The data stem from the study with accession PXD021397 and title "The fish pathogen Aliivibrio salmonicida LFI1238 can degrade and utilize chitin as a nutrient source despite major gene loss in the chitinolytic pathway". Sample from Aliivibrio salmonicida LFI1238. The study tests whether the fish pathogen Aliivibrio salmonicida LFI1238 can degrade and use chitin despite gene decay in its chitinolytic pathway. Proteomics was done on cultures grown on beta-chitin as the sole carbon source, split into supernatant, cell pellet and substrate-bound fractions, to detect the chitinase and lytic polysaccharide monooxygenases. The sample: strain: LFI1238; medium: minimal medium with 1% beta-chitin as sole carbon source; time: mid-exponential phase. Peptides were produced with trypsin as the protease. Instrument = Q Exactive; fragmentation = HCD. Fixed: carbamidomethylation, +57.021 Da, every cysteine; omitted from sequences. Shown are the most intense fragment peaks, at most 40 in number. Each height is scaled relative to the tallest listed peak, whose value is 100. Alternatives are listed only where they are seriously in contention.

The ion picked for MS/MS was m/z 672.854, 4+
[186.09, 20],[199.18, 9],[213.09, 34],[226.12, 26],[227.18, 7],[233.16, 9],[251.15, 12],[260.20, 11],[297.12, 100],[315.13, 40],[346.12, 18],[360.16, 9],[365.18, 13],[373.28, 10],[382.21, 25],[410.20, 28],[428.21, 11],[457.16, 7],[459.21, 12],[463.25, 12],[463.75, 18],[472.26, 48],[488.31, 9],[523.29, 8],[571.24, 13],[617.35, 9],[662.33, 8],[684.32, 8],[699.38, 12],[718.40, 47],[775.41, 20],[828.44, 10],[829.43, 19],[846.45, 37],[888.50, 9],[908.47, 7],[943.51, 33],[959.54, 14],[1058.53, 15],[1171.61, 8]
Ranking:
1) EGQILFTYLHLAPDFPQTEDLIK: 90%
Modified residues: none; Molecular formula: C126H190N28O37; Matched intensity: 81%; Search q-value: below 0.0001; Protein: Alanine dehydrogenase (aladh, B6ENN0); Position in protein: 87-109; Protein's organism: Aliivibrio salmonicida; Observed mass: 2687.387 Da; Residues whose order the peaks leave open: E1-Q3, L5-F15, I22-K23
Peaks accounted for:
int GQ 186.09
int IL-CO 199.18
int PD 213.09
int PQ 226.12
int IL 227.18
int LH 251.15
y2 260.20
b3-H2O 297.12
b3 315.13
int TED 346.12
int PDF 360.16
y3 373.28
b4-H2O 410.20
b4 428.21
int TEDL 459.21
y8-H2O²⁺ 463.25
y8-NH3²⁺ 463.75
y8²⁺ 472.26
y4 488.31
b5-H2O 523.29
int PQTED 571.24
y5 617.35
int PQTEDL 684.32
y6 718.40
y7-H2O 828.44
y7-NH3 829.43
y7 846.45
y8 943.51